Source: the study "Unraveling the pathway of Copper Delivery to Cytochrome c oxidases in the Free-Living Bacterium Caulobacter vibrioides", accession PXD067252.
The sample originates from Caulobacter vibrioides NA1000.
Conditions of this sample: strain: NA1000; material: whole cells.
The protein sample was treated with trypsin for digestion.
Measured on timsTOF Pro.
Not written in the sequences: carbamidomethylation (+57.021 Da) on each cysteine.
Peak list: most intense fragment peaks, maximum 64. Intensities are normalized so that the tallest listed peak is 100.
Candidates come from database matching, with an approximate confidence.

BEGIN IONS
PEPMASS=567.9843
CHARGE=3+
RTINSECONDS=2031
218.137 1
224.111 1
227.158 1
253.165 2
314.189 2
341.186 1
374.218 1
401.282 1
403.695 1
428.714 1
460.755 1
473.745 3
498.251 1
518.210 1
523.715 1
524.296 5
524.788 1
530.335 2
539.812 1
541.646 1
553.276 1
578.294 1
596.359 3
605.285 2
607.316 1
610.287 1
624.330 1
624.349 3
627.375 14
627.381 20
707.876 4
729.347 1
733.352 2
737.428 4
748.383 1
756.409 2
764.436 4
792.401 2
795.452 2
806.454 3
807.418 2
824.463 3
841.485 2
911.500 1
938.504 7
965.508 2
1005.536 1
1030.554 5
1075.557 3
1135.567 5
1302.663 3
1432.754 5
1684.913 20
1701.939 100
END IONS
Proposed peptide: LRPQEISNHPELIR, probability 99%
Elemental formula: C74H124N24O22
Monoisotopic mass: 1700.9322 Da
Mass error: -0.7 ppm
Bond coverage: 9 of 13
Measured neutral mass: 1700.931 Da
Assignments: 253.17 -> b2-NH3; 314.19 -> y5^2; 374.22 -> y6-NH3^2; 401.28 -> y3; 460.76 -> b8-H2O^2; 530.34 -> y4; 539.81 -> y9^2; 578.29 -> b10-NH3^2; 607.32 -> b5-NH3; 624.35 -> b5; 627.38 -> y5; 707.88 -> b12^2; 737.43 -> b6; 764.44 -> y6; 806.45 -> b7-H2O; 824.46 -> b7; 938.50 -> b8; 965.51 -> y8; 1075.56 -> b9; 1432.75 -> y12; 1701.94 -> p